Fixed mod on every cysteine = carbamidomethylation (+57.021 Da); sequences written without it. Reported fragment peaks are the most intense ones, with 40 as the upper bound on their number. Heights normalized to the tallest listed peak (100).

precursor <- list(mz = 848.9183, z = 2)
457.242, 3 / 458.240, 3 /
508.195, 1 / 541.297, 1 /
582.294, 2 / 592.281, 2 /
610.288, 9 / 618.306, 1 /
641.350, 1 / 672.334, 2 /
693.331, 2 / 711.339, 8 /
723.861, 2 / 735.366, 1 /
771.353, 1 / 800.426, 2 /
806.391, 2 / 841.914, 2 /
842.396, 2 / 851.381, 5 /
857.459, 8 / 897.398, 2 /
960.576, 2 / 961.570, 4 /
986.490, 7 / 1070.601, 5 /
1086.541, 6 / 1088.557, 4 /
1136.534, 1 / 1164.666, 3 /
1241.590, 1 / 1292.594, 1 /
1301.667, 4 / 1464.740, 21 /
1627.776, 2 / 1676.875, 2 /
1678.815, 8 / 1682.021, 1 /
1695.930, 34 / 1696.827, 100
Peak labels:
* 457.242 = y3+
* 582.294 = a4+
* 592.281 = b4-H2O+
* 610.288 = b4+
* 693.331 = b5-H2O+
* 711.339 = b5+
* 723.861 = y11-H2O++
* 800.426 = y6+
* 857.459 = y7+
* 897.398 = b7+
* 986.490 = y8+
* 1301.667 = y10+
* 1464.740 = y11+
* 1696.827 = prec+
Sequence: TMYK[+86.0368]TEGPFVFYK
P(correct): 90%
Elemental formula: C82H117N15O22S
Calculated monoisotopic mass: 1695.8218 Da
Precursor error: +0.1 ppm
Intensity explained: 63%
Bond coverage: 7 of 12
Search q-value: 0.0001
Measured neutral mass: 1695.822 Da
Order not shown by the fragments: T1-M2, P8-V10, F11-K13

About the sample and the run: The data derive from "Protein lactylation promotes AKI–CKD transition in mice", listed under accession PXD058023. Origin (species): Mus musculus. Sample conditions: material: kidney. Peptides were produced with trypsin as the protease. The data come from timsTOF Pro. These are deconvoluted peaks, so an ion of higher charge, the precursor included, can appear at its 1+ m/z.